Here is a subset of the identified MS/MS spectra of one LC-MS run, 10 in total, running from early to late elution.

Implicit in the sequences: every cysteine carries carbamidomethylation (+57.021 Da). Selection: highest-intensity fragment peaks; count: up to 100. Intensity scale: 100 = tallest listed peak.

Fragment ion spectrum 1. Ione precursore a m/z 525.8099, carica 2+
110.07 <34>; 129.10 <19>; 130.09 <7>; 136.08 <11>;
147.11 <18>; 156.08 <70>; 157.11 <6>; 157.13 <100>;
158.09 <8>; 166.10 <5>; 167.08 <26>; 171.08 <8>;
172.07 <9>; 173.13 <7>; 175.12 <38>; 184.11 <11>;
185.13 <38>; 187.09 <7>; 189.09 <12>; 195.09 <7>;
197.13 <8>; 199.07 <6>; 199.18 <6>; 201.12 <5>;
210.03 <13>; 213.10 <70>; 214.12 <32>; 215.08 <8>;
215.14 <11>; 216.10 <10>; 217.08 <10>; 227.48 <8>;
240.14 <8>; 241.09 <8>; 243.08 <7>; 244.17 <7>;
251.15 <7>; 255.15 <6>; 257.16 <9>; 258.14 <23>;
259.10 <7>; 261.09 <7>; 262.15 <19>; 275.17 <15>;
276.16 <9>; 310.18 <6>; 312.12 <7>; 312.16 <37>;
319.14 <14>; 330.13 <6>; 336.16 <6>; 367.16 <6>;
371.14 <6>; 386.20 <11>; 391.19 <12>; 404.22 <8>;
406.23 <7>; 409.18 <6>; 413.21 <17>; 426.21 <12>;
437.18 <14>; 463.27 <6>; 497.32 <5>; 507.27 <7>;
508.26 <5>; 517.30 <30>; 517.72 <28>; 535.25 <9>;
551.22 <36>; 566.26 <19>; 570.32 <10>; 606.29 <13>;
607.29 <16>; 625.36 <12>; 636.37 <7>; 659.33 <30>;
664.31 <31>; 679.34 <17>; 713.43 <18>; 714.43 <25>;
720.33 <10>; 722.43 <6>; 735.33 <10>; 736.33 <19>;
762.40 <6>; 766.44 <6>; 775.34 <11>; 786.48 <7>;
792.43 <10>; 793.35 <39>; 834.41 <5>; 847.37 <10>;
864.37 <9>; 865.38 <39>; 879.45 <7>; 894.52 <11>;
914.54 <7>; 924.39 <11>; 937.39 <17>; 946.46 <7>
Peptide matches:
1. RGLLGPQGPR [0.90]
Cleavages seen: 4 of 9
Interpreted peaks:
157.11  y1-18
158.09  y1-17
175.12  y1
255.15  y2-17
312.16  y3-17
497.32  b5
517.30  prec-17^2+
722.43  b7
894.52  y9
Further peaks fit a co-eluting peptide: QMELCESR (2+), giving y2 262.15, y3 391.19, y4 551.22, y5 664.31, y6 793.35, y7 924.39

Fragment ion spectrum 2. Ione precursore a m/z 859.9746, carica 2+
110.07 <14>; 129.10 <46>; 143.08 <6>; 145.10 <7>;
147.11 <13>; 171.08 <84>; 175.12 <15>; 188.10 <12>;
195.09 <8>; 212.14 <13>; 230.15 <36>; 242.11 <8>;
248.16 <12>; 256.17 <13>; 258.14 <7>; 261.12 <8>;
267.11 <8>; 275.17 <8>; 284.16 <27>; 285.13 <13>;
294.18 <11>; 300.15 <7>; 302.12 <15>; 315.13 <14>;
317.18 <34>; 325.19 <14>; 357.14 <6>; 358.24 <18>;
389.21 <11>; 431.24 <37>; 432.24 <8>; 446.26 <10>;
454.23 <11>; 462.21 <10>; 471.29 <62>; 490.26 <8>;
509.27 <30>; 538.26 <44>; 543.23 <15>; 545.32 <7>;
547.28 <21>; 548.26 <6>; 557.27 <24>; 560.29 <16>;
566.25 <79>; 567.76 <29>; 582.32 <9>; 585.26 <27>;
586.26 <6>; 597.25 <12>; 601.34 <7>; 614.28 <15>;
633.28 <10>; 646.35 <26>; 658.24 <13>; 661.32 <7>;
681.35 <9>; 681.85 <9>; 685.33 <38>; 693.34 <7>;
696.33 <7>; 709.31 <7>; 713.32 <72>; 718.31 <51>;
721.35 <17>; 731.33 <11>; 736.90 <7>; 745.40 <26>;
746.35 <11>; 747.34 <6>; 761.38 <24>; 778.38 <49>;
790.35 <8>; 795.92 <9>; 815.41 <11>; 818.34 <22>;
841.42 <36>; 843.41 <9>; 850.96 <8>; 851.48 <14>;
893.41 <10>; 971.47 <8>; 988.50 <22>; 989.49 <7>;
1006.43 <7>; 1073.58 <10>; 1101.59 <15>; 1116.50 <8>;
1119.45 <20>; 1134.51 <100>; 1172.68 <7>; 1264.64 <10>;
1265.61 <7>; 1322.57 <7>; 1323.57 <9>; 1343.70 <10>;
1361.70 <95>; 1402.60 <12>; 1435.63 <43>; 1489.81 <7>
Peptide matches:
1. KTKPYIQVDVGGGQTK [0.99]
Cleavages seen: 12 of 15
Interpreted peaks:
129.10  y1-18
147.11  y1
212.14  b2-18
230.15  b2
248.16  y2
358.24  b3
389.21  internal-KPY
490.26  y5
547.28  y6
601.34  b5-17
646.35  y7
681.35  y13^2+
681.85  y13^2+ isotope
736.90  y14-17^2+
745.40  y14^2+
761.38  y8
795.92  y15^2+
843.41  y9-17
850.96  prec-18^2+
851.48  prec-17^2+
971.47  y10-17
988.50  y10
1073.58  b9
1101.59  y11
1172.68  b10
1264.64  y12
1343.70  y13-18
1361.70  y13
1489.81  y14

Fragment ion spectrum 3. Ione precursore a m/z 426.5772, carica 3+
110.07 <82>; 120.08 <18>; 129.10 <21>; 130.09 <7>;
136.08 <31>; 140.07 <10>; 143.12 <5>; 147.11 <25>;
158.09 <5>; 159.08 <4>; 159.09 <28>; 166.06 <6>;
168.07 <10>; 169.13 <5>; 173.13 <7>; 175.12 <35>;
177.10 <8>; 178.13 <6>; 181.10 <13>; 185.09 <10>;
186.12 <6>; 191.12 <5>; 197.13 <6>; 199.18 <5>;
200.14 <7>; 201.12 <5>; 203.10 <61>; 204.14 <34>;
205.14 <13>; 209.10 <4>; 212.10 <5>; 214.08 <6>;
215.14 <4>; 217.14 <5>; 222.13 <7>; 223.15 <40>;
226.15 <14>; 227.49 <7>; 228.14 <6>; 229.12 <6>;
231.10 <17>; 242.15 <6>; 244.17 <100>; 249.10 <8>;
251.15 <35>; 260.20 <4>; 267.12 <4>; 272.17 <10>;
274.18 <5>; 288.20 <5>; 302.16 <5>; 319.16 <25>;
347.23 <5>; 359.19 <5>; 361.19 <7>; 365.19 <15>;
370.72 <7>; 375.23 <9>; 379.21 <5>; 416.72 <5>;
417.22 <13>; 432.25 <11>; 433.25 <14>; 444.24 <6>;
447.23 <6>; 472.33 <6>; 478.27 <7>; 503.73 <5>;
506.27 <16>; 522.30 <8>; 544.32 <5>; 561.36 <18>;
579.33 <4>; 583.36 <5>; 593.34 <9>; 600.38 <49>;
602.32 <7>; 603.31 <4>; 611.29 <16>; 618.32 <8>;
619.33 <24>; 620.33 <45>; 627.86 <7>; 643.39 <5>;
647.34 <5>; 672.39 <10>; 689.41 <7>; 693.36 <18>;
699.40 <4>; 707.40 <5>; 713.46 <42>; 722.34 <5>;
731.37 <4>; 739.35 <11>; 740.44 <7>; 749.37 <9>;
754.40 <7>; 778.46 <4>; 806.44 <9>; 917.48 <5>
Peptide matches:
1. VQHLTGGLIDPK [0.99]
Cleavages seen: 9 of 11
Interpreted peaks:
110.07  imm(H)
129.10  y1-18
130.09  y1-17
147.11  y1
200.14  a2
226.15  y2-18
228.14  b2
244.17  y2
359.19  y3
365.19  b3
379.21  internal-QHL
478.27  b4
579.33  b5
619.33  b6-17
693.36  b7
699.40  y7
778.46  a8
806.44  b8

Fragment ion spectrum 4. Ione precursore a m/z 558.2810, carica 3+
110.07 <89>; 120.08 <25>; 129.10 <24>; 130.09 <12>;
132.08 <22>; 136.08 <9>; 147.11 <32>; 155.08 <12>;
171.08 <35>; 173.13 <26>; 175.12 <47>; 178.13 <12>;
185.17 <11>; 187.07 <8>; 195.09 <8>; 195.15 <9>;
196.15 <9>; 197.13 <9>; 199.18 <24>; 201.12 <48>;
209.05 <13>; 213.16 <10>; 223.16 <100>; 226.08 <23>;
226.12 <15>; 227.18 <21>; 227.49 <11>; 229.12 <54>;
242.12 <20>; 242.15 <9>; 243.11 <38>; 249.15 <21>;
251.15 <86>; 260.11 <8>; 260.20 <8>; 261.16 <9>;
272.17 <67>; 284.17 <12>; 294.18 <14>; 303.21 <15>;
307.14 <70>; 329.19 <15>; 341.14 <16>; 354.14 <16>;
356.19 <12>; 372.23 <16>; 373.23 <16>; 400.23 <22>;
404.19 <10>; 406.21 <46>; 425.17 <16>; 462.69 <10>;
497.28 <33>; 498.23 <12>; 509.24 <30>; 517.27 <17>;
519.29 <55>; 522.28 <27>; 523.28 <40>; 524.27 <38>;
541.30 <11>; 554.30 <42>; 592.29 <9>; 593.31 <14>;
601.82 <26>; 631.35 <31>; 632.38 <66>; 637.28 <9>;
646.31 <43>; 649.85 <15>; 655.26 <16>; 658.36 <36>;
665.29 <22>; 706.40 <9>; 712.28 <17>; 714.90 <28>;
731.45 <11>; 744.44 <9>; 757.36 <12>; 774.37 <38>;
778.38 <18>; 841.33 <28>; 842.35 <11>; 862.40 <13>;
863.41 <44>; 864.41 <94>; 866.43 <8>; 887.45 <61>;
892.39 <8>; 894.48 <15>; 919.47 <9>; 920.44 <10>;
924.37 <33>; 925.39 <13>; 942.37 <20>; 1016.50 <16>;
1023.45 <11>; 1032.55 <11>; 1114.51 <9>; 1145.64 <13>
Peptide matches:
1. SEHATEGETVILVCK [0.99]
Cleavages seen: 11 of 14
Interpreted peaks:
110.07  imm(H)
129.10  y1-18
130.09  y1-17
147.11  y1
307.14  y2
354.14  b3
406.21  y3
425.17  b4
462.69  b9-18^2+
519.29  y4
632.38  y5
655.26  b6
712.28  b7
731.45  y6
841.33  b8
924.37  b9-18
942.37  b9
1023.45  b10-18
Further peaks fit a co-eluting peptide: VELQELNDR (2+), giving y1 175.12, b2 229.12, y3 404.19, y4 517.27, y5 646.31, y6 774.37, y7 887.45, y8 1016.50

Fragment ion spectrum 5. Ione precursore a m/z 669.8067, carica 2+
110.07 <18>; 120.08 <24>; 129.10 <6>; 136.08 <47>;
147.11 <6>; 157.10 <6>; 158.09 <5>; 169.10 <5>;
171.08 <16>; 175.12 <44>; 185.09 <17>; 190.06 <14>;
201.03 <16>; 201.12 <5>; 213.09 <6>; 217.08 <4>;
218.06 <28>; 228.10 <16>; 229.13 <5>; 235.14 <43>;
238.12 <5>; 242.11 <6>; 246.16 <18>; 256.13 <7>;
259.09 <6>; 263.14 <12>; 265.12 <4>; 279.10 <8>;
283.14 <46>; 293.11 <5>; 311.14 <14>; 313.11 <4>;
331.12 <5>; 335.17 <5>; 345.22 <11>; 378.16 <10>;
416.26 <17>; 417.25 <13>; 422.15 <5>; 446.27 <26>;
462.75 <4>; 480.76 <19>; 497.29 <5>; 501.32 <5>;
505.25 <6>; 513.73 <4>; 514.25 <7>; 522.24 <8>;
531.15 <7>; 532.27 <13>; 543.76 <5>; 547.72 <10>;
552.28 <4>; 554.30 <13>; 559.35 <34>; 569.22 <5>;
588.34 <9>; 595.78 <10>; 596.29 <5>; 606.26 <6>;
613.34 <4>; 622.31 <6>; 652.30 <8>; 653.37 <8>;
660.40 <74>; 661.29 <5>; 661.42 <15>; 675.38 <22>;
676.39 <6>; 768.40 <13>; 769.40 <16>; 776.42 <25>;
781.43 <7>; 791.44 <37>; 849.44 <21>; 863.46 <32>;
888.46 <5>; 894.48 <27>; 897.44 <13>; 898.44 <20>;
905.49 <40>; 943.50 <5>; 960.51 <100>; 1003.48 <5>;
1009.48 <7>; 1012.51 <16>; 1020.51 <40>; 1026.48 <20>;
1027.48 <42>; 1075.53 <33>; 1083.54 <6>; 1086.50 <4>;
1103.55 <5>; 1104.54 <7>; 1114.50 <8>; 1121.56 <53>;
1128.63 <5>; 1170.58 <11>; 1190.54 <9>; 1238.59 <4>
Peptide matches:
1. GCTDNMTLTVAR [0.99]
Cleavages seen: 10 of 11
Interpreted peaks:
158.09  y1-17
175.12  y1
190.06  a2
218.06  b2
229.13  y2-17
246.16  y2
313.11  internal-TDN-18
331.12  internal-TDN
345.22  y3
446.27  y4
531.15  b5-17
552.28  y10-18^2+
559.35  y5
660.40  y6
661.29  prec-17^2+
791.44  y7
888.46  y8-17
905.49  y8
1003.48  y9-17
1020.51  y9
1103.55  y10-18
1104.54  y10-17
1121.56  y10
Further peaks fit a co-eluting peptide: VYDPSTSSLNVR (2+), giving b2 263.14, b3 378.16, y4 501.32, y5 588.34, y6 675.38, y7 776.42, y8 863.46, y9 960.51, y10 1075.53

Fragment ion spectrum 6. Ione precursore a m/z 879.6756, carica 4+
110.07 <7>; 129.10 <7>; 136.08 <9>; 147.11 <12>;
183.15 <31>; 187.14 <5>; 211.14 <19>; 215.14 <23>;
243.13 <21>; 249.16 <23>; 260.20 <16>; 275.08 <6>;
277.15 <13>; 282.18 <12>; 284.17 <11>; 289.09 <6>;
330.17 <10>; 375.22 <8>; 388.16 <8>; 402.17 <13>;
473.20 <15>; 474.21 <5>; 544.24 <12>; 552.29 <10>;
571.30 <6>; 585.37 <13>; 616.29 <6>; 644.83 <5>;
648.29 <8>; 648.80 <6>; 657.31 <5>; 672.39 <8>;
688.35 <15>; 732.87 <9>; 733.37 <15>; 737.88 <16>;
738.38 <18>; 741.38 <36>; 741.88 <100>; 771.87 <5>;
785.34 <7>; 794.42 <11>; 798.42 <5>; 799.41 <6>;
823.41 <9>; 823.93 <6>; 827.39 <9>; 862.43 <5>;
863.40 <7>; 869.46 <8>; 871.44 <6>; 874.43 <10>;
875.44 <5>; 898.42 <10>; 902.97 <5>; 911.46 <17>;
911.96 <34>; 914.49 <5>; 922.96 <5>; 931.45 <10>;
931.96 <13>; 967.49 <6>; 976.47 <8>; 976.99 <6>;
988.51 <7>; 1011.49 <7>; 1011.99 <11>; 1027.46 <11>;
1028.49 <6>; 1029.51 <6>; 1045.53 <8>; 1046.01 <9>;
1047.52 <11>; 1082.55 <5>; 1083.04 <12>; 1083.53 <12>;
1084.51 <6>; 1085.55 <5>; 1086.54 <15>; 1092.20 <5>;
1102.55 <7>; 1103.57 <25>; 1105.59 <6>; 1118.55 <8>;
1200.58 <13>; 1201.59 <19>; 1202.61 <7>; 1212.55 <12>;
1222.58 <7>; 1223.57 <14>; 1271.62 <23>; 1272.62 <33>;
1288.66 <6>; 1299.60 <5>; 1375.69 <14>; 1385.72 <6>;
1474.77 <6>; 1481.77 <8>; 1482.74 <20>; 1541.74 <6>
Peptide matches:
1. IESSSSHVAEGQTLDLNCLVSGQPHAQVTWHK [0.99]
Cleavages seen: 22 of 31
Interpreted peaks:
110.07  imm(H)
129.10  y1-18
147.11  y1
215.14  a2
243.13  b2
284.17  y2
330.17  b3
388.16  internal-LNC
552.29  y9^2+
571.30  y4
644.83  y11^2+
648.29  b13-18^2+
657.31  b13^2+
688.35  y12^2+
737.88  y13^2+
738.38  y13^2+ isotope
794.42  y14^2+
798.42  y6
827.39  b8
869.46  y7
874.43  y15^2+
898.42  b9
922.96  y16-17^2+
931.45  y16^2+
931.96  y16^2+ isotope
988.51  y8-18
1027.46  b10
1045.53  y18^2+
1084.51  b11
1085.55  y9-18
1086.54  y9-17
1103.57  y9
1212.55  b12
1271.62  y11-17
1272.62  y11-17 isotope
1288.66  y11
1375.69  y12
1385.72  y25-18^2+
1474.77  y13
1541.74  b15

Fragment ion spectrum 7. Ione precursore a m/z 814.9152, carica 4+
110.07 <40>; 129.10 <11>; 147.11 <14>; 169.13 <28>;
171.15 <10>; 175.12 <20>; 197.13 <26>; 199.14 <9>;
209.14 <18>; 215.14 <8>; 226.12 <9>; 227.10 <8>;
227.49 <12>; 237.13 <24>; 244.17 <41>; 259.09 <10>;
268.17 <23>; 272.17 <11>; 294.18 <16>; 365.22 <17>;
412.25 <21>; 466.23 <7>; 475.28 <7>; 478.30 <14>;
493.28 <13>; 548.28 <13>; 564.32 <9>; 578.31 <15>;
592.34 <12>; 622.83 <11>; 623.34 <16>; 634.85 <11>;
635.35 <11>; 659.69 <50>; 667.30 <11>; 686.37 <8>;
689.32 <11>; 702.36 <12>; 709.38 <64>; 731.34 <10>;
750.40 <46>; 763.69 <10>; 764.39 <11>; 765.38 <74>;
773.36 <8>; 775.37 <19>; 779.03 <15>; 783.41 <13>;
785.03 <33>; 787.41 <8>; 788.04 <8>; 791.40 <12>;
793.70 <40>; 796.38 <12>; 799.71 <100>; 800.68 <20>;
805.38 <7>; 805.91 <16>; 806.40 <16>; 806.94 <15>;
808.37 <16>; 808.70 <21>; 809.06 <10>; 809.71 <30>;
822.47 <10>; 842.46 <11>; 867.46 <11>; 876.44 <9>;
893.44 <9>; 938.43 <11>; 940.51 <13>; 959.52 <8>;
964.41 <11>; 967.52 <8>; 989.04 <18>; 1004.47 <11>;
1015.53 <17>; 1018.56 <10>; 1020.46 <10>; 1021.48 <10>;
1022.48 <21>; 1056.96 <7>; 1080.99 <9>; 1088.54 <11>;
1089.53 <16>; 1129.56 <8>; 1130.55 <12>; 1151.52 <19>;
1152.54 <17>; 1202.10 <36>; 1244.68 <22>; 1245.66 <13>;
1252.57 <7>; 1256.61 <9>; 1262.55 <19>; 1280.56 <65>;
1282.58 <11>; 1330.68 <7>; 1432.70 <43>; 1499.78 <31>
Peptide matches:
1. ELLHVGDEEEEPPVALPSAPSTHLPAEPAPK [0.99]
Cleavages seen: 18 of 30
Interpreted peaks:
110.07  imm(H)
129.10  y1-18
147.11  y1
215.14  a2
244.17  y2
268.17  internal-PVA
294.18  internal-PPV
365.22  internal-PPVA
412.25  y4
466.23  internal-PAEPA
478.30  internal-PPVAL
493.28  b4
592.34  b5
622.83  y12^2+
623.34  y12^2+ isotope
659.69  y20^3+
689.32  b12^2+
709.38  y7
750.40  y15^2+
764.39  b7
806.94  y16^2+
822.47  y8
842.46  y17^2+
893.44  b8
940.51  y19^2+
959.52  y9
989.04  y20^2+
1004.47  b9-18
1022.48  b9
1151.52  b10
1244.68  y12
1252.57  a11
1262.55  b11-18
1280.56  b11
1499.78  y15

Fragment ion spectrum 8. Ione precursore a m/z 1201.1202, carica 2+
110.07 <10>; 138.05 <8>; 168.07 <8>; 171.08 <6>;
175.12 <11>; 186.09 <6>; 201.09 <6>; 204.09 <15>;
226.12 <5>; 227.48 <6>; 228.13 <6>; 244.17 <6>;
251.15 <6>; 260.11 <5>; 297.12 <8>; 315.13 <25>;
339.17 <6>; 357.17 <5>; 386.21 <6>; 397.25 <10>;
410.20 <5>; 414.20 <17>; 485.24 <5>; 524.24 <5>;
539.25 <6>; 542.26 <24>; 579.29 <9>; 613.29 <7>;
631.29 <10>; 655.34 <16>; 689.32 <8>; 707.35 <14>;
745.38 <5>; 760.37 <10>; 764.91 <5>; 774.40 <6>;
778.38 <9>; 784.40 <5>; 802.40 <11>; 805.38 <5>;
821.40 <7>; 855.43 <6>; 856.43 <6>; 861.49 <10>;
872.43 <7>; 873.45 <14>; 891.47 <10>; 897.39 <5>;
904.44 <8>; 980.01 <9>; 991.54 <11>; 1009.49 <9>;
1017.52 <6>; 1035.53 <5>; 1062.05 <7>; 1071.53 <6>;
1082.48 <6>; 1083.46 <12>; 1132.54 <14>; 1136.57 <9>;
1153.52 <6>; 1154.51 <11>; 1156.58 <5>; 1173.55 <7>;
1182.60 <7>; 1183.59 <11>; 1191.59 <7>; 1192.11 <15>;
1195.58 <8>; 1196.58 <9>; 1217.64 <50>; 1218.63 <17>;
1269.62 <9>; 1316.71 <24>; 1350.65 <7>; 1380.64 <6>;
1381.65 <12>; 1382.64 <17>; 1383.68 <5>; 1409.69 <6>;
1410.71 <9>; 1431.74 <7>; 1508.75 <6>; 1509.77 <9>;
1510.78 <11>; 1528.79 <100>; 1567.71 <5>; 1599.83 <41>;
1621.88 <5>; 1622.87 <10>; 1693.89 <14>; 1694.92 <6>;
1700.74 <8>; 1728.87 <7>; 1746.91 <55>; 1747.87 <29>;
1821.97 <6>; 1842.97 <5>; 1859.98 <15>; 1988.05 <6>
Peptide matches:
1. GGAEVQIFAPDVPQMHVIDHIK [0.99]
Cleavages seen: 14 of 21
Interpreted peaks:
110.07  imm(H)
186.09  b3
201.09  internal-AE
228.13  internal-VQ
251.15  internal-HI
260.11  internal-QM
297.12  b4-18
315.13  b4
339.17  internal-EVQ-18
357.17  internal-EVQ
397.25  y3
414.20  b5
524.24  b6-18
542.26  b6
655.34  b7
764.91  y13^2+
784.40  b8-18
802.40  b8
855.43  b9-18
856.43  b9-17
861.49  y7
873.45  b9
1035.53  y18-17^2+
1071.53  b20^2+
1192.11  prec-18^2+
1217.64  y10
1316.71  y11
1409.69  b14
1431.74  y12
1510.78  y13-18
1528.79  y13
1599.83  y14
1728.87  y15-18
1746.91  y15
1842.97  y16-17
1859.98  y16
1988.05  y17

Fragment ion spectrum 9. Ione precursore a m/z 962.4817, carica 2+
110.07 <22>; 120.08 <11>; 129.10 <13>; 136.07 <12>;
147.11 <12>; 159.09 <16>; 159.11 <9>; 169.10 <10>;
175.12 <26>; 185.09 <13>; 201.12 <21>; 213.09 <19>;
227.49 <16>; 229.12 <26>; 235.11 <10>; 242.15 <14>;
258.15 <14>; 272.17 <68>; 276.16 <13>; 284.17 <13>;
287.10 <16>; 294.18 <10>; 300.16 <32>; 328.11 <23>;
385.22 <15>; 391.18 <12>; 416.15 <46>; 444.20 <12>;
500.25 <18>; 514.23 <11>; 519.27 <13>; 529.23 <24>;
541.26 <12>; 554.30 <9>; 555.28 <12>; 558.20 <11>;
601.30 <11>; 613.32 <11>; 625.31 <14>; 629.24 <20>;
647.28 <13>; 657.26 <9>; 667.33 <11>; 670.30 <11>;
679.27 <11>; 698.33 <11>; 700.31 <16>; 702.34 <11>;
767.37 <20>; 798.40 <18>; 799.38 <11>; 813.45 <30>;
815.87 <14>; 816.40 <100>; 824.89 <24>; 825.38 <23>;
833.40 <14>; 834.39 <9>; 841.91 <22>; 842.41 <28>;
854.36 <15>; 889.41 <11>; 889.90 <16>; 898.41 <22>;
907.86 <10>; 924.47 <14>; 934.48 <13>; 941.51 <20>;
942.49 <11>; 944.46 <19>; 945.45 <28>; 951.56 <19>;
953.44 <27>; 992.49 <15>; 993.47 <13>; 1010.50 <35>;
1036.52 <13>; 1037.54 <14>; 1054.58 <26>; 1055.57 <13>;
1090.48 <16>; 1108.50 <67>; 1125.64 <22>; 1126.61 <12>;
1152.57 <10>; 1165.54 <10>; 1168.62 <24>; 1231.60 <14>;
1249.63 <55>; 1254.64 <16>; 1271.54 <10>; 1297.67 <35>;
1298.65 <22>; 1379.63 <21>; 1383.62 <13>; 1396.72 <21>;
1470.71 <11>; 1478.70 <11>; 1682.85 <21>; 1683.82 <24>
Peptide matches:
1. GALPDDTEALQSLIDTHK [0.99]
Cleavages seen: 11 of 17
Interpreted peaks:
110.07  imm(H)
129.10  y1-18
147.11  y1
242.15  b3
284.17  y2
385.22  y3
500.25  y4
519.27  y9-17^2+
554.30  y10-18^2+
613.32  y5
670.30  b7
813.45  y7
833.40  y15-17^2+
841.91  y15^2+
842.41  y15^2+ isotope
924.47  y8-17
941.51  y8
1054.58  y9
1125.64  y10
1682.85  y15

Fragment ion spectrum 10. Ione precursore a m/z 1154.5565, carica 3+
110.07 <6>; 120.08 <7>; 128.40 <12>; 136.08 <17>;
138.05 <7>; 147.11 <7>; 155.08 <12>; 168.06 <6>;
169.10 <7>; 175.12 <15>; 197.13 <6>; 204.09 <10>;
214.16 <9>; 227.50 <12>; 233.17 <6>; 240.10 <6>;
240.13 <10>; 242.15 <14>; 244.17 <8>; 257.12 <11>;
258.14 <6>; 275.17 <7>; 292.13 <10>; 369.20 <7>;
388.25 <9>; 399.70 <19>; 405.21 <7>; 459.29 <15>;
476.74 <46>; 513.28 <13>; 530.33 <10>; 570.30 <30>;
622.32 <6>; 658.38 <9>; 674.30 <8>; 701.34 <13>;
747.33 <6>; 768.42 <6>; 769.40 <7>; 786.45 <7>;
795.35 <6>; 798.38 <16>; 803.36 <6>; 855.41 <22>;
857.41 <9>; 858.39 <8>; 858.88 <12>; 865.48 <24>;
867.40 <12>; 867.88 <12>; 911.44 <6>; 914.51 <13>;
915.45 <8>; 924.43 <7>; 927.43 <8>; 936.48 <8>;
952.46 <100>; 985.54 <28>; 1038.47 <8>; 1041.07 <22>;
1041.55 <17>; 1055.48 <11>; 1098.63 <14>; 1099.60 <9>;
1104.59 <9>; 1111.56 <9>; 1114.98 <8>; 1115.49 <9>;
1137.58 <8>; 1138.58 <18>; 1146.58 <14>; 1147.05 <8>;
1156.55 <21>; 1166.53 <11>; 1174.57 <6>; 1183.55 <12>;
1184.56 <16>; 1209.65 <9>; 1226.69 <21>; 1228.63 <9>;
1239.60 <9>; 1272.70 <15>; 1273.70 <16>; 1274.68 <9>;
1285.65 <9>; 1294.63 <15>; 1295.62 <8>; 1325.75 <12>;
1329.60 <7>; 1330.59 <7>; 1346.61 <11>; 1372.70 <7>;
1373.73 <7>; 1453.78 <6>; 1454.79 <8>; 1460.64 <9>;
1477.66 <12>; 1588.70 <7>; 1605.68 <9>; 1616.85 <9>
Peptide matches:
1. (pyro)-QLQEQHYQQYM(ox)QQLYQVQLAQQQAALQK [0.90]
Cleavages seen: 18 of 27
Interpreted peaks:
110.07  imm(H)
136.08  imm(Y)
147.11  y1
197.13  a2
258.14  y2-17
275.17  y2
388.25  y3
405.21  internal-QLY
459.29  y4
530.33  y5
658.38  y6
747.33  b6
786.45  y7
865.48  y15^2+
914.51  y8
985.54  y9
1038.47  b8
1098.63  y10
1166.53  b9
1209.65  y11-17
1226.69  y11
1325.75  y12
1329.60  b10
1616.85  y14

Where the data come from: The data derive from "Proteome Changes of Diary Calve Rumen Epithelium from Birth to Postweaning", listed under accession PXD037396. Sample species: Bos taurus. Experimental condition: strain: Holstein; material: rumen epithelium. Proteins were subjected to digestion with trypsin. The peptide ions were fragmented by HCD; the mass spectrometer was Q Exactive HF.